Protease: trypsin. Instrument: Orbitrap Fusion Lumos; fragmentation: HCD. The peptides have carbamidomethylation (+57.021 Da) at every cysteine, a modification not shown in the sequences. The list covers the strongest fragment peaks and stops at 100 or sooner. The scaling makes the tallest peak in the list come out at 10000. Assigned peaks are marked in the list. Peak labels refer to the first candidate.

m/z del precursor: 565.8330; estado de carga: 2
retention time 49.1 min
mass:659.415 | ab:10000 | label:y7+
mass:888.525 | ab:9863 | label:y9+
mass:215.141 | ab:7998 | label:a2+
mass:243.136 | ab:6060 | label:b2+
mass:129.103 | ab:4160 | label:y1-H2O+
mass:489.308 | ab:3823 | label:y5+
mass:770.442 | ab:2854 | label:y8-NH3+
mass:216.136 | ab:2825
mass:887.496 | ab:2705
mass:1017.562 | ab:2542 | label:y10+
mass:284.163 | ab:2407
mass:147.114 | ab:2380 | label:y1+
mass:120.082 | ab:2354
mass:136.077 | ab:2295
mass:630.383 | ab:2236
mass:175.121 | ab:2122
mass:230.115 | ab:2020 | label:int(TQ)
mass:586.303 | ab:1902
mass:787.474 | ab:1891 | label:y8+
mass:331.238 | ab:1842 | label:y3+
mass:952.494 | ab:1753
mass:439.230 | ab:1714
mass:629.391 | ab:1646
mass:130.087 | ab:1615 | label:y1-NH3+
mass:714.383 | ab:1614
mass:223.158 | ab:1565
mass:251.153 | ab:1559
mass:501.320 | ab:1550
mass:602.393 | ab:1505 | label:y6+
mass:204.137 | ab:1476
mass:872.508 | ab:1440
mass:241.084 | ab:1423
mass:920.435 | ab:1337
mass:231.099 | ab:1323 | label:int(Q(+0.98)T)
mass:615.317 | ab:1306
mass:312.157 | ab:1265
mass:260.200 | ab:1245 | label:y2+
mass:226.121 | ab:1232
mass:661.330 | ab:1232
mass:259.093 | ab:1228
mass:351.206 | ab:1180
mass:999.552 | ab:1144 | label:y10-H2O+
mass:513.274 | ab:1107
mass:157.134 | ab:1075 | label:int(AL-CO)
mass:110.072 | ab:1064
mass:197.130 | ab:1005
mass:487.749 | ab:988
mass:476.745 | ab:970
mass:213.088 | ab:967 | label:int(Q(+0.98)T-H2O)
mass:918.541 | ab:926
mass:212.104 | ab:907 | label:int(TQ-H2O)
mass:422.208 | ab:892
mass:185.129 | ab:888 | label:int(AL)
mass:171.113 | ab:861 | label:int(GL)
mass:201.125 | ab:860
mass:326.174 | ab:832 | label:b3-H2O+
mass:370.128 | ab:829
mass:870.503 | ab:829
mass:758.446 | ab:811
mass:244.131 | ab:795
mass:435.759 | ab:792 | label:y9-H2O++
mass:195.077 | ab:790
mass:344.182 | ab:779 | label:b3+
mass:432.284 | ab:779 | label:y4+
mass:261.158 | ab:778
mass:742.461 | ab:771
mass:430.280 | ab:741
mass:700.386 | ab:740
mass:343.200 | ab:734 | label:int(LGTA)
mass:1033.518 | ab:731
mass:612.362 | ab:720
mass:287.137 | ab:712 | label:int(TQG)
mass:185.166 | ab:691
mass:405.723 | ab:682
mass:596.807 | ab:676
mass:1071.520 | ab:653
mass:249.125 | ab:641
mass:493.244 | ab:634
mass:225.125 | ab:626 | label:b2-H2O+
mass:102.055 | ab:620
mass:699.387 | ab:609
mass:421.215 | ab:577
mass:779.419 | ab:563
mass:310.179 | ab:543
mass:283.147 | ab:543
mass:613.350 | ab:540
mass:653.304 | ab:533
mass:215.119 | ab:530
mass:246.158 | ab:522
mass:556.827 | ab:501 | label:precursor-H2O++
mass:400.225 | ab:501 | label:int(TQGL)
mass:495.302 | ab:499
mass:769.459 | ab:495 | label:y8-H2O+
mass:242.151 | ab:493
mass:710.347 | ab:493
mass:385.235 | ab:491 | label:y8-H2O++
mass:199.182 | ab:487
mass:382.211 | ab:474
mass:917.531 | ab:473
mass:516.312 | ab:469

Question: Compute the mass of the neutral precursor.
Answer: With 1.00728 as the proton mass, (m/z − 1.00728) × 2 = 1129.651 Da.

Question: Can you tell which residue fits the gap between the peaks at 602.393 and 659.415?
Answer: Subtraction gives 57.022, which matches the residue mass of glycine (G) (57.021).

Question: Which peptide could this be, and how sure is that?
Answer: LQ(+0.98)TQGLGTALK
Conf.: fairly confident, 95%

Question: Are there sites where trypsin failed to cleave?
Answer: Zero.

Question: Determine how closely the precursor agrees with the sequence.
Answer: Using the theoretical m/z of 565.8244, one obtains an error of +15.2 ppm.